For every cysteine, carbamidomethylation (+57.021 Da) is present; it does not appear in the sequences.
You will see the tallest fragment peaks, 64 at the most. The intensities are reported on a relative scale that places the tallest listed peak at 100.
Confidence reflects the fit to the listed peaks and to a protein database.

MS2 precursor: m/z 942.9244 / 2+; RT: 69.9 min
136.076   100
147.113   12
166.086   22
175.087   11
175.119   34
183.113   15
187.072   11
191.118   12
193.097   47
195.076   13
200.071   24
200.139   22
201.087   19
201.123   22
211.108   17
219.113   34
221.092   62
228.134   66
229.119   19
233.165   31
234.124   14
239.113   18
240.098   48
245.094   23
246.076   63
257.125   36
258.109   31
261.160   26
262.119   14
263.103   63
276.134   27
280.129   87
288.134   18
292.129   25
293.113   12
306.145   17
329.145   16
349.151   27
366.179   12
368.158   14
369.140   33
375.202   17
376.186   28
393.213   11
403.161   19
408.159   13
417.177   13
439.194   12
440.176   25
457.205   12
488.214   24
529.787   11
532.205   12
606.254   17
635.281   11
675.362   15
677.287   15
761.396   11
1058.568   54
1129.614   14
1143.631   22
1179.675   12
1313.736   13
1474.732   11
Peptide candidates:
* GYQQEAYETGFAFLNF - fairly high
Molecular formula: C89H117N19O27; Theoretical neutral mass: 1883.8366 Da; Share of listed intensity explained: 38%; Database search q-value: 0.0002; Precursor neutral mass: 1883.834 Da; Stretches of unproven order: G1-Y2, Q4-E5, Y7-F13
Fragment assignments:
| m/z | ion |
|---|---|
| 136.076 | Imm-Y |
| 166.086 | y1 |
| 193.097 | a2 |
| 221.092 | b2 |
| 262.119 | y2-18 |
| 263.103 | y2-17 |
| 276.134 | internal-GFA |
| 280.129 | y2 |
| 288.134 | internal-TGF-18 |
| 306.145 | internal-TGF |
| 329.145 | internal-QEA |
| 349.151 | b3 |
| 366.179 | internal-FAF |
| 375.202 | y3-18 |
| 376.186 | y3-17 |
| 393.213 | y3 |
| 457.205 | internal-QQEA |
| 606.254 | b5 |
| 677.287 | b6 |

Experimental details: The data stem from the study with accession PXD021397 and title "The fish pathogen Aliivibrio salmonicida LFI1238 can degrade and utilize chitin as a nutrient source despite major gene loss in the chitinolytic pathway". This one is from Aliivibrio salmonicida LFI1238. Experimental condition: strain: LFI1238; medium: minimal medium with 1% beta-chitin as sole carbon source; time: mid-exponential phase. The digest was prepared with trypsin. Setup: Q Exactive, HCD.